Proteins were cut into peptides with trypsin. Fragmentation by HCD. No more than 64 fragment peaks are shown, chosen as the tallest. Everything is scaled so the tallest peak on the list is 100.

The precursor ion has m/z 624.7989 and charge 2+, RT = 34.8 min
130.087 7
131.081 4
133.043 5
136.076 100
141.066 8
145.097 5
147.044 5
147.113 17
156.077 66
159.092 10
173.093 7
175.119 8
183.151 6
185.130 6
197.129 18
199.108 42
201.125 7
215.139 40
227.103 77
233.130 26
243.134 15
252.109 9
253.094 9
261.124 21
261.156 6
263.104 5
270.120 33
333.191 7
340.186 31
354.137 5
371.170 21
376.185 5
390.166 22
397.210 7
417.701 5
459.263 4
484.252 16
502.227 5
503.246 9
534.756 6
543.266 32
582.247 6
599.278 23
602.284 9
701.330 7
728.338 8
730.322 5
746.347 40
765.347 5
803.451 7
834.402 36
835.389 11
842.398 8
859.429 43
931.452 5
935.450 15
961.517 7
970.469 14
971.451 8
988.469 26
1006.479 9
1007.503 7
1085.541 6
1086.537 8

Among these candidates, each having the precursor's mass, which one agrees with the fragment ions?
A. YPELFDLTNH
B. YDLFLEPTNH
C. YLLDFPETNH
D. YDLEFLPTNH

(A)
b and y ions with a match: 13 for A, 5 for B, 5 for C and 5 for D.

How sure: secure
Ions assigned: imm Y 136.076, y1 156.077, internal-LT-H2O 197.129, internal-PE-CO 199.108, internal-LT 215.139, internal-PE 227.103, a2 233.130, internal-EL 243.134, y2-H2O 252.109, y2-NH3 253.094, b2 261.124, internal-FD 263.104, y2 270.120, internal-PEL 340.186, y3-NH3 354.137, y3 371.170, internal-LFD 376.185, b3 390.166, y4 484.252, b4 503.246, y9-NH3++ 534.756, y9++ 543.266, y5-NH3 582.247, y5 599.278, internal-PELFD 602.284, y6-H2O 728.338, y6 746.347, b6 765.347, y7-NH3 842.398, y7 859.429, y8-H2O 970.469, y8-NH3 971.451, y8 988.469